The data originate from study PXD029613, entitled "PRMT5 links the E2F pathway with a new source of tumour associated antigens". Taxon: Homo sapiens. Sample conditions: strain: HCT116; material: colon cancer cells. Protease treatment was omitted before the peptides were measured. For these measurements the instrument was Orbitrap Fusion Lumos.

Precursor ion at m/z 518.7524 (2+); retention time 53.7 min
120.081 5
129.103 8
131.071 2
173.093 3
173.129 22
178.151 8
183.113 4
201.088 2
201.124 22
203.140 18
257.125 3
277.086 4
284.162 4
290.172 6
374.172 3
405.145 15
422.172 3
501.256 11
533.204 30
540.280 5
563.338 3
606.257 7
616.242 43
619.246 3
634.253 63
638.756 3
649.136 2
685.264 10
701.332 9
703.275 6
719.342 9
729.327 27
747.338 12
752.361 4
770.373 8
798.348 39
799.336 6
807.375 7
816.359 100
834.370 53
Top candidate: M[+15.9949]EQQTLSIA (toss-up) or M[+15.9949]EQQTISIA (toss-up)
Observed mass: 1035.490 Da
Fragment ions, taking the likeliest candidate:
120.081 5 unassigned
129.103 8 unassigned
131.071 2 unassigned
173.093 3 unassigned
173.129 22 LS-CO internal
178.151 8 unassigned
183.113 4 LS-H2O internal
201.088 2 unassigned
201.124 22 LS internal
203.140 18 y2
257.125 3 QQ internal
277.086 4 b2
284.162 4 unassigned
290.172 6 y3
374.172 3 unassigned
405.145 15 b3
422.172 3 unassigned
501.256 11 unassigned
533.204 30 b4
540.280 5 unassigned
563.338 3 unassigned
606.257 7 a5
616.242 43 b5-H2O
619.246 3 unassigned
634.253 63 b5
638.756 3 unassigned
649.136 2 unassigned
685.264 10 unassigned
701.332 9 unassigned
703.275 6 unassigned
719.342 9 a6
729.327 27 b6-H2O
747.338 12 b6
752.361 4 unassigned
770.373 8 b7-CH4SO
798.348 39 unassigned
799.336 6 unassigned
807.375 7 unassigned
816.359 100 b7-H2O
834.370 53 b7